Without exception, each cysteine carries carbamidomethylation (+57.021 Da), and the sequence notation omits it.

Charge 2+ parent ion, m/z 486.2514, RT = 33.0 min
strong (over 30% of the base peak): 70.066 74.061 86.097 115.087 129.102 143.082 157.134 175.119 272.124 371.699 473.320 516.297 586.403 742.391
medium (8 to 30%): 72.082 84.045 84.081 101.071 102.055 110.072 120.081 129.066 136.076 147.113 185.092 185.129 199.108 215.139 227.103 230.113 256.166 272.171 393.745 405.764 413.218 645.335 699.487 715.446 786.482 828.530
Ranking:
#1 GATPEMIPR - almost certain, 99%
Elemental formula: C41H70N12O13S; Calculated monoisotopic mass: 970.4906 Da; Precursor mass error: -2.4 ppm; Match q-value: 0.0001; Residues the ladder does not order: G1-A2, M6-I7
Interpreted peaks: 70.07 (imm P); 74.06 (imm T); 84.05 (imm E-H2O); 86.10 (imm L/I); 101.07 (a2); 102.06 (imm E); 129.07 (b2); 175.12 (y1); 199.11 (int. TP); 227.10 (int. PE); 230.11 (b3); 272.17 (y2); 371.70 (y6 2+); 413.22 (y7-H2O 2+); 516.30 (y4); 645.34 (y5); 742.39 (y6)
Further peaks fit a co-eluting peptide: AAEILGLKR (2+, m/z 485.81): 143.08 (b2); 272.12 (b3); 473.32 (y4); 586.40 (y5); 699.49 (y6); 828.53 (y7)

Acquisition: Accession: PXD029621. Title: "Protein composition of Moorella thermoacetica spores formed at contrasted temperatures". The sample material stems from Moorella thermoacetica ATCC 39073. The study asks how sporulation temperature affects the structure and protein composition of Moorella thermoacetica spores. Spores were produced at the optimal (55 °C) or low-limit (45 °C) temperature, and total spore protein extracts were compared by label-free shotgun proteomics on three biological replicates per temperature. Experimental condition: strain: ATCC 39073; material: spores; treatment: sporulation at 55 °C; medium: meat liver agar; extract: total spore protein extract. Proteins were proteolysed with trypsin. Data were collected with HCD fragmentation on Exactive Plus.